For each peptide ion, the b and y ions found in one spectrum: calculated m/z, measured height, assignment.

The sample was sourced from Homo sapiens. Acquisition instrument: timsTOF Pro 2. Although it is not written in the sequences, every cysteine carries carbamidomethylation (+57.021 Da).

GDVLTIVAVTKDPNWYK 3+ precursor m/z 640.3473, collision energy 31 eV
(611.317,100) = y_10++
(824.459,70) = y_14++
(660.851,69) = y_11++
(767.917,68) = y_13++
(610.298,65) = y_4
(486.256,51) = b_5
(822.378,51) = y_6
(717.393,48) = y_12++
(599.340,35) = b_6
(575.798,31) = y_9++
(707.351,31) = y_5
(873.993,29) = y_15++
(310.176,27) = y_2
(698.408,27) = b_7
(1051.521,25) = y_8
(1309.736,25) = b_13
(272.124,24) = b_3
(385.208,22) = b_4
(475.740,22) = y_7++
(496.255,19) = y_3
(1221.626,18) = y_10
(950.473,17) = y_7
(712.393,14) = b_14++
(1320.695,13) = y_11
(1150.589,2) = y_9

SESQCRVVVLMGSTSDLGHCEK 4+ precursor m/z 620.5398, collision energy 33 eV
(424.190,100) = b_7++
(436.186,90) = y_3
(595.759,82) = y_11++
(866.424,69) = y_16++
(573.245,57) = y_4
(717.821,52) = y_13++
(767.871,52) = b_14++
(523.732,51) = y_9++
(217.082,49) = b_2
(630.266,48) = y_5
(473.724,47) = b_8++
(717.347,45) = b_13++
(743.350,44) = y_6
(946.441,40) = b_8
(858.377,30) = y_7
(1158.594,24) = b_10
(945.409,24) = y_8
(661.279,23) = y_12++
(1045.510,21) = b_9
(1133.489,21) = y_10
(1190.511,18) = y_11
(1046.457,15) = y_9
(847.373,14) = b_7

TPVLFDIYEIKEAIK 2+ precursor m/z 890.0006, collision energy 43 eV
(411.260,100) = b_4
(460.277,88) = y_4
(673.356,69) = b_6
(588.372,58) = y_5
(701.456,54) = y_6
(298.176,53) = b_3
(1368.741,53) = y_11
(993.562,52) = y_8
(1221.672,51) = y_10
(1106.646,43) = y_9
(1448.767,41) = b_12
(558.329,40) = b_5
(830.498,39) = y_7
(1191.630,37) = b_10
(1481.825,34) = y_12
(1078.546,31) = b_9
(1580.893,19) = y_13
(786.440,8) = b_7

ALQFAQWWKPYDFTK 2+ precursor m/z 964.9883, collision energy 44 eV
(313.187,100) = b_3
(395.229,97) = y_3
(898.467,90) = y_7
(510.256,88) = y_4
(531.293,82) = b_5
(845.430,76) = b_7
(659.351,68) = b_6
(1270.625,65) = y_9
(460.255,63) = b_4
(770.372,34) = y_6
(1469.721,34) = y_11
(1031.510,23) = b_8
(1534.748,22) = b_12

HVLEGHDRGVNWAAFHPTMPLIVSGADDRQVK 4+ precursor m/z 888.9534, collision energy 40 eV
(736.363,100) = b_13++
(888.453,90) = y_8
(700.845,74) = b_12++
(537.781,71) = y_10++
(1078.516,68) = b_19++
(975.485,67) = y_9
(1397.775,58) = y_13
(913.945,56) = b_16++
(863.961,55) = y_16++
(645.368,53) = y_5
(1074.554,31) = y_10
(1187.638,27) = y_11
(771.882,18) = b_14++